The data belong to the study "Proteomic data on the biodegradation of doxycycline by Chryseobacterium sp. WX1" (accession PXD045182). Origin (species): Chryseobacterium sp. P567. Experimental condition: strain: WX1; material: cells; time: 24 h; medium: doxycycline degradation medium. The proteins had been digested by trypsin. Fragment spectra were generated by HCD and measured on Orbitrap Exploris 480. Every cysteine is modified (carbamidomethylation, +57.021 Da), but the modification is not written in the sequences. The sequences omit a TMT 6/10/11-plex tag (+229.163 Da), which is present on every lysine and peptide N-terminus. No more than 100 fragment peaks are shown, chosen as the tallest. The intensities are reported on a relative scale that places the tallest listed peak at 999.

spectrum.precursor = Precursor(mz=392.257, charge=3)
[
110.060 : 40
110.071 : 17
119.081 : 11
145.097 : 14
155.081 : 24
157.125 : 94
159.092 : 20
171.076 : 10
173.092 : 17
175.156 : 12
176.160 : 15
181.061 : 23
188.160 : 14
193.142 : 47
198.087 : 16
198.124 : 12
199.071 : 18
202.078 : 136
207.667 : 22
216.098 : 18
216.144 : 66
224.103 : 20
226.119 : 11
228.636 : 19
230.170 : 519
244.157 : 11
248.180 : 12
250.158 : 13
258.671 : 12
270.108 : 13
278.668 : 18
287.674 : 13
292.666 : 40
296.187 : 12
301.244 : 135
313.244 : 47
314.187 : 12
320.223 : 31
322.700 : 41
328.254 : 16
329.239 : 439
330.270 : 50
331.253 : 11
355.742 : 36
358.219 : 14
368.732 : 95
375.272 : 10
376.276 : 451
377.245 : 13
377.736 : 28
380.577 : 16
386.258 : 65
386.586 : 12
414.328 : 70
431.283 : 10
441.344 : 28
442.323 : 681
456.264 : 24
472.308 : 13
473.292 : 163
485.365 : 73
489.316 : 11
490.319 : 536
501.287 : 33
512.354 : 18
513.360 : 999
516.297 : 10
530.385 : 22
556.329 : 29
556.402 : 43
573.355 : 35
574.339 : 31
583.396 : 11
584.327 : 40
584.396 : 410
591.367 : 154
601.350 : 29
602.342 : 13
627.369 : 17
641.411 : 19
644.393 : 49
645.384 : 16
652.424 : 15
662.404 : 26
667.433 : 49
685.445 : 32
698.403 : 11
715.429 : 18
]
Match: VIAATNK - 65% / VLAATNK - 35%
Precursor neutral mass: 1173.749 Da
Interpreted peaks (top candidate):
145.097: internal AT-CO
155.081: internal AT-H2O
173.092: internal AT
198.087: internal TN-H2O
216.098: internal TN
230.170: tag ion
287.674: y3-NH3++
296.187: y3++
301.244: a1
322.700: y4-H2O++
329.239: b1
358.219: y5-H2O++
376.276: y1
386.586: precursor-NH3+++
414.328: a2
442.323: b2
472.308: y2-H2O
473.292: y2-NH3
485.365: a3
490.319: y2
513.360: b3
556.402: a4
573.355: y3-H2O
574.339: y3-NH3
584.396: b4
591.367: y3
644.393: y4-H2O
662.404: y4
667.433: b5-H2O
685.445: b5
715.429: y5-H2O